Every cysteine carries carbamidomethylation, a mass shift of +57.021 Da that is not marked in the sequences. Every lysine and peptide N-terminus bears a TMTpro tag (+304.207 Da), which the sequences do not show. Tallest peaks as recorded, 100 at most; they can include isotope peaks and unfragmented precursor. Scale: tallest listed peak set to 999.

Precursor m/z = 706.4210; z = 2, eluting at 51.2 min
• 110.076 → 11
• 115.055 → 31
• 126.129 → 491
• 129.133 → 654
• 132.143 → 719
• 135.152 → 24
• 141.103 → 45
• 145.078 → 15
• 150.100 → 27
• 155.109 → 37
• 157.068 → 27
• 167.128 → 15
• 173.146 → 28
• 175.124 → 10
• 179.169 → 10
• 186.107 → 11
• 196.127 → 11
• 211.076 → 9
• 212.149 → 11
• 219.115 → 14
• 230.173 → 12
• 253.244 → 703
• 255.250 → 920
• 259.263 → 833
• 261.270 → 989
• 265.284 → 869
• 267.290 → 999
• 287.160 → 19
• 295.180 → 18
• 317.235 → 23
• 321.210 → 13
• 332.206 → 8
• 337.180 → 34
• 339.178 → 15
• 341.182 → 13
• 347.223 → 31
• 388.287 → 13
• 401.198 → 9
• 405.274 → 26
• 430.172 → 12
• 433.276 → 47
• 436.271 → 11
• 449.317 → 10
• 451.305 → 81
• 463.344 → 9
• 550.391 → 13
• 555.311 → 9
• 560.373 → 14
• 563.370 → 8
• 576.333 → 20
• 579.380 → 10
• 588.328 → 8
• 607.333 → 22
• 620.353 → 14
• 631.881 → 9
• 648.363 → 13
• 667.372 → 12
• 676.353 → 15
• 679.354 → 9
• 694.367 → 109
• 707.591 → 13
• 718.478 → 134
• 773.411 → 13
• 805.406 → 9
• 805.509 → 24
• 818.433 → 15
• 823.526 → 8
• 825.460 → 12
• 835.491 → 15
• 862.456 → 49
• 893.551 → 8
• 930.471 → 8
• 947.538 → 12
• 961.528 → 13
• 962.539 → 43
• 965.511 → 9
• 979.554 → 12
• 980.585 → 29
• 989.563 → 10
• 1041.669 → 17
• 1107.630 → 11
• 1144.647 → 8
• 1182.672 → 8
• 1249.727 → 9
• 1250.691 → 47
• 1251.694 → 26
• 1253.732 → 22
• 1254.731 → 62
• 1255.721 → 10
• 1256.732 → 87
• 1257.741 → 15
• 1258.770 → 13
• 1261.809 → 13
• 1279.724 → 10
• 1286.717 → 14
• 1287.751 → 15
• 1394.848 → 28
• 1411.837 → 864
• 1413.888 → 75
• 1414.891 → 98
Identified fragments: 550.391 is y2 +VK, 718.478 is y4 +PA, 805.509 is y5 +S, 433.276 is b1 +Q, 607.333 is b3 +SS, 694.367 is b4 +S, 862.456 is b6 +PA, 961.528 is b7 +V, 962.539 is y7-NH3, 676.353 is b4-H2O, 773.411 is b5-H2O, 405.274 is a1, 1411.837 is precursor, 126.129 is tag reporter, 129.133 is tag reporter, 132.143 is tag reporter, 135.152 is tag reporter
Potential peptides:
1. QSSSPAVK	65%
Observed mass: 1410.827 Da

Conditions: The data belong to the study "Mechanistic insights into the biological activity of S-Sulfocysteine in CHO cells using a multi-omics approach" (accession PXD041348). Sample source (organism): Cricetulus griseus. The sample: run type: fraction series; strain: CHO-K1 GS; material: cells; extract: tryptic peptides, high pH reversed-phase fraction; fraction: fraction 3. Proteins were subjected to digestion with trypsin. Instrument = timsTOF Pro.